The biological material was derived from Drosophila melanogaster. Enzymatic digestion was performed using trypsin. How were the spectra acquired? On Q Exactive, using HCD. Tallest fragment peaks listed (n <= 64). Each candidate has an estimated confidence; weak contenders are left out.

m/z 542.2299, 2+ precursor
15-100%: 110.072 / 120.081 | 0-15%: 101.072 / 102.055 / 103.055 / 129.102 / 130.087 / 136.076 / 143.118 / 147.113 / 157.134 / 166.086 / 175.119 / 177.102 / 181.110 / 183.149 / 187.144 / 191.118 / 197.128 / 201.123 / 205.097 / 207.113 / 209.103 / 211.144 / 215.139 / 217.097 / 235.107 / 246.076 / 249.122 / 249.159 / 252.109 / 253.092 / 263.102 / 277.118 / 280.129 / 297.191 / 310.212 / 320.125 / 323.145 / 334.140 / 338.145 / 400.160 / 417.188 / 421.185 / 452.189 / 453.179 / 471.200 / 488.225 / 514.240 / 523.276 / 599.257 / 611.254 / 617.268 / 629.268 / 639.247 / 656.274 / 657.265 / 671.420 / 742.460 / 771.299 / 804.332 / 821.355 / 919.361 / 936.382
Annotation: immonium E = 102.055 | immonium H = 110.072 | immonium F = 120.081 | y1+ = 166.086 | int GF-CO = 177.102 | int AH-CO = 181.110 | int GF = 205.097 | int AH = 209.103 | a2+ = 235.107 | int FE-CO = 249.122 | int HN = 252.109 | b2+ = 263.102 | int FE = 277.118 | y2+ = 280.129 | b3+ = 320.125 | int AHN = 323.145 | int GFE = 334.140 | int EAH = 338.145 | y3-NH3+ = 400.160 | y3+ = 417.188 | int EAHN = 452.189 | y4-NH3+ = 471.200 | y4+ = 488.225 | y5-H2O+ = 599.257 | y5+ = 617.268 | b7+ = 804.332 | y7+ = 821.355 | y8-NH3+ = 919.361 | y8+ = 936.382
Top hit: FDGFEAHNF
Confidence: 0.99
Chemical formula: C51H62N12O15; Calculated monoisotopic mass: 1082.4458 Da; Mass error: -0.5 ppm; Explained intensity: 68%; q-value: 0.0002; From protein: Epidermal growth factor receptor pathway substrate clone 15, isoform A (Eps-15, Q9W111); Protein's organism: Drosophila melanogaster; Measured neutral mass: 1082.445 Da; Peptide ends: one end was not made by the enzyme